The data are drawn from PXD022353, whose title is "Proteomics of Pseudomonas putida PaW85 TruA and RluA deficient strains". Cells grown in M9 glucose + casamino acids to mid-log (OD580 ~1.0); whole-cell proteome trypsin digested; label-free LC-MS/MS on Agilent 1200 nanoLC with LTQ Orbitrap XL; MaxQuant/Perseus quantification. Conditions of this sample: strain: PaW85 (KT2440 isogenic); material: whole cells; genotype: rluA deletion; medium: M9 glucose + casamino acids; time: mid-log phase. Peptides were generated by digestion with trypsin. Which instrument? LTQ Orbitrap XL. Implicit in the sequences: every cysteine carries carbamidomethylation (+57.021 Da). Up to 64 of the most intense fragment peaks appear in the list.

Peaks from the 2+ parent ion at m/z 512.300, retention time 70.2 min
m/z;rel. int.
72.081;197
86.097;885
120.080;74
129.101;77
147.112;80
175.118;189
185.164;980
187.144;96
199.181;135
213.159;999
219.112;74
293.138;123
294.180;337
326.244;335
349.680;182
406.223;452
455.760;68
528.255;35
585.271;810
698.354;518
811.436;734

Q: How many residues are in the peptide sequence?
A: Peptide length = 9 residues.

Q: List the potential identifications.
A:
1) LVLIGHSER (prob. 99%)

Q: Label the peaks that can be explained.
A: 175.12 [y1], 528.26 [y4], 585.27 [y5], 293.14 [y5^2], 698.35 [y6], 349.68 [y6^2], 811.44 [y7], 406.22 [y7^2], 455.76 [y8^2], 213.16 [b2], 326.24 [b3], 185.16 [a2], 72.08 [immonium V], 86.10 [immonium L/I]

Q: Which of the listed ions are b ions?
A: b2 and b3.

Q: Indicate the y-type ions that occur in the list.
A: y1, y4, y5, y6, y7 and y8.

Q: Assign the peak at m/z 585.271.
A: m/z 585.271 corresponds to y5, i.e. the last 5 residues (GHSER), charge 1+.

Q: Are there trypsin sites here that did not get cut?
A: No.